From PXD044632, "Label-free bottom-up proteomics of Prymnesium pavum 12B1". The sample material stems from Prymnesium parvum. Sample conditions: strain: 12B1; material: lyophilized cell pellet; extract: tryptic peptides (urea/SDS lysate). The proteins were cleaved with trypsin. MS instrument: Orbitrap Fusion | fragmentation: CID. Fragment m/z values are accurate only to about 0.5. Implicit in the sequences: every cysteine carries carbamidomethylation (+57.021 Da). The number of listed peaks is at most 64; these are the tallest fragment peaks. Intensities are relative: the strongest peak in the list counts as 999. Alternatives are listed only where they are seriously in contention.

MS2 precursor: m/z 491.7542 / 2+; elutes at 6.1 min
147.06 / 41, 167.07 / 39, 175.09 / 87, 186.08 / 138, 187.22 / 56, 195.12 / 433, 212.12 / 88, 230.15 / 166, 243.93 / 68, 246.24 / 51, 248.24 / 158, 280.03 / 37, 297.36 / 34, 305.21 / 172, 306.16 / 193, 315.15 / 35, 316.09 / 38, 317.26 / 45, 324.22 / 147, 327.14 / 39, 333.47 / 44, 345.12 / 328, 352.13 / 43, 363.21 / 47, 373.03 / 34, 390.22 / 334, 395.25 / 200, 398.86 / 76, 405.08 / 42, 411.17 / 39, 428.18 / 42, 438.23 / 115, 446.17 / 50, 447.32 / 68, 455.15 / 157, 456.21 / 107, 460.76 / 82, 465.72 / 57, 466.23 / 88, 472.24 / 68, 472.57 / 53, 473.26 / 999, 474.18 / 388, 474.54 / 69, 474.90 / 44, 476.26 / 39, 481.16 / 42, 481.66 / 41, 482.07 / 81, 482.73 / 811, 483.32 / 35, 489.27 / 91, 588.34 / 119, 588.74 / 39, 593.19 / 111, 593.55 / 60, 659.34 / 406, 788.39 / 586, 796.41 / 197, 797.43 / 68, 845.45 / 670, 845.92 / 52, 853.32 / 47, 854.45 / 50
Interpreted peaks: y1 +R at 175.09; y4 +GGT at 390.22; y5 +V at 489.27; y6 +V at 588.34; y7 +A at 659.34; y8 +E at 788.39; y9 +G at 845.45; b2 +HG at 195.12; b3 +E at 324.22; b4 +A at 395.25; b6 +VV at 593.19; y3-H2O at 315.15; y3-NH3 at 316.09; y5-NH3 at 472.24; b3-H2O at 306.16; b5-H2O at 476.26; a2 at 167.07; a5 at 466.23; p-H2O++ at 482.73
Peptide candidates: {"HGEAVVGGTR": "firm, 99%"}
Modified residues: none
Elemental formula: C40H67N15O14
Calculated monoisotopic mass: 981.4992 Da
Matched intensity: 49%
Cleavages seen: 7 of 9
Precursor neutral mass: 981.494 Da